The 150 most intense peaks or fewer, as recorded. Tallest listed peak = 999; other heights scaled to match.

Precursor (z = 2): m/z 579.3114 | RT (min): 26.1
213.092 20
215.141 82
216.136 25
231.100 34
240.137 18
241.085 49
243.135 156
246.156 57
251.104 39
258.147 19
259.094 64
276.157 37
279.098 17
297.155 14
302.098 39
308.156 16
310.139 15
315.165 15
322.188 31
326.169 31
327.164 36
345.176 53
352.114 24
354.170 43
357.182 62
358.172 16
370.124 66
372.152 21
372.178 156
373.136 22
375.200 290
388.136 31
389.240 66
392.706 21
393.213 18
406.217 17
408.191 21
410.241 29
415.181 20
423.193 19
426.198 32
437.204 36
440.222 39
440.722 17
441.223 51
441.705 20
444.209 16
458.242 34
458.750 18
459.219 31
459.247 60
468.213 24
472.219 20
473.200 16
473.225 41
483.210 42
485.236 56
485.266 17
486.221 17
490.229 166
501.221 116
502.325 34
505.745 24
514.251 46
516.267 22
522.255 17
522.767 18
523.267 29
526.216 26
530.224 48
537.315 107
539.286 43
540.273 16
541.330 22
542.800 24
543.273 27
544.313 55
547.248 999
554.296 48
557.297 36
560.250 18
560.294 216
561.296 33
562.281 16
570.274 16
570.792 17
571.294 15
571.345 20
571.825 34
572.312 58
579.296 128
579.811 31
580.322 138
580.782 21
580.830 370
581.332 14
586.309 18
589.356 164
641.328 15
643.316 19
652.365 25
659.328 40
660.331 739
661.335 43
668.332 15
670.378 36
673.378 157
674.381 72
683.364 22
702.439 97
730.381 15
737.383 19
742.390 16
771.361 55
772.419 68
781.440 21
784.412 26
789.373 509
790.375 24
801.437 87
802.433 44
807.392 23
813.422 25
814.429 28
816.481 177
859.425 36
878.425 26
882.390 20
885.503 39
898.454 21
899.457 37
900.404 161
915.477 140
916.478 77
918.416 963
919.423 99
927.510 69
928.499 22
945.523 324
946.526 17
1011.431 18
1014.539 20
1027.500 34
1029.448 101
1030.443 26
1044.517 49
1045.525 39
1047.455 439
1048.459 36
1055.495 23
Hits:
1. LENQITHFR, 90%
PTMs: none | Mass error: +8.1 ppm | Share of listed intensity explained: 15% | Bond coverage: 7 of 8 | Protein: Calcium-dependent secretion activator 1 (CADPS, Q9ULU8) | Protein positions: 790-798 | Taxon: Homo sapiens | Termini: one end was not made by the enzyme
Ions assigned:
m/z 322.188: y2
m/z 459.247: y3
m/z 560.294: y4
m/z 673.378: y5
m/z 801.437: y6
m/z 915.477: y7
m/z 458.242: y7^2
m/z 1044.517: y8
m/z 522.767: y8^2
m/z 243.135: b2
m/z 357.182: b3
m/z 485.236: b4
m/z 543.273: y4-NH3
m/z 784.412: y6-NH3
m/z 392.706: y6-NH3^2
m/z 898.454: y7-NH3
m/z 1027.500: y8-NH3
m/z 514.251: y8-NH3^2
m/z 468.213: b4-NH3
m/z 215.141: a2
m/z 570.792: prec-NH3^2
m/z 561.296: y4 isotope
m/z 571.294: prec-NH3^2 isotope
m/z 674.381: y5 isotope
m/z 802.433: y6 isotope
m/z 916.478: y7 isotope
m/z 1045.525: y8 isotope

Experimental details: Source species: Homo sapiens. Conditions of this sample: material: cerebral cortex; clinical group: chronic traumatic encephalopathy; extract: sarkosyl-insoluble fraction. Digest: trypsin. Spectra were acquired on timsTOF Pro.